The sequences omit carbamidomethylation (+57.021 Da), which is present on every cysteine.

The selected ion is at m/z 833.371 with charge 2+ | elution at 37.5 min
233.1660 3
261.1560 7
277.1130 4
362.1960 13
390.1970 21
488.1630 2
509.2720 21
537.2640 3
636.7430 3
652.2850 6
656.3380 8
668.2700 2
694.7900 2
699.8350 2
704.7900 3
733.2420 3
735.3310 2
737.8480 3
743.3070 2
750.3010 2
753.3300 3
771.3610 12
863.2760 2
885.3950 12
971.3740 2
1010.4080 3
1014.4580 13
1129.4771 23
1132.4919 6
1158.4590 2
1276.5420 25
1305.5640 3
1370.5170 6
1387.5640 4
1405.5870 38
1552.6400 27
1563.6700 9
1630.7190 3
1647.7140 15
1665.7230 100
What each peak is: 362.20: y3 +TNK, 509.27: y4 +F, 656.34: y5 +F, 771.36: y6 +D, 885.40: y7 +N, 1014.46: y8 +E, 1129.48: y9 +D, 1276.54: y10 +F, 1552.64: y12 +FE, 261.16: b2 +IF, 390.20: b3 +E, 537.26: b4 +F, 652.29: b5 +D, 1010.41: b8 +END, 1405.59: b11 +FFT, 694.79: y11-NH3^2+, 1387.56: b11-H2O, 233.17: a2, 1665.72: precursor
Leading candidate: IFEFDENDFFTNK, probability 99%
PTMs: none
Theoretical neutral mass: 1664.7359 Da
Matched intensity: 81%
Bonds covered: 11 of 12
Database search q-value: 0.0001
Protein match: Nucleosome assembly protein (PDIGIT_LOCUS6380, A0A9W4UE43)
Species: Periconia digitata
Measured neutral mass: 1664.727 Da

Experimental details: Organism: Periconia digitata. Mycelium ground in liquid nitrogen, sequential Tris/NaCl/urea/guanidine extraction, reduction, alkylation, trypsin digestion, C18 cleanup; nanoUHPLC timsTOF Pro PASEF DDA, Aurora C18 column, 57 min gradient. Sample conditions: strain: Y3 (CNCM I-4278); material: mycelium. Digest: trypsin. These spectra were measured on timsTOF Pro.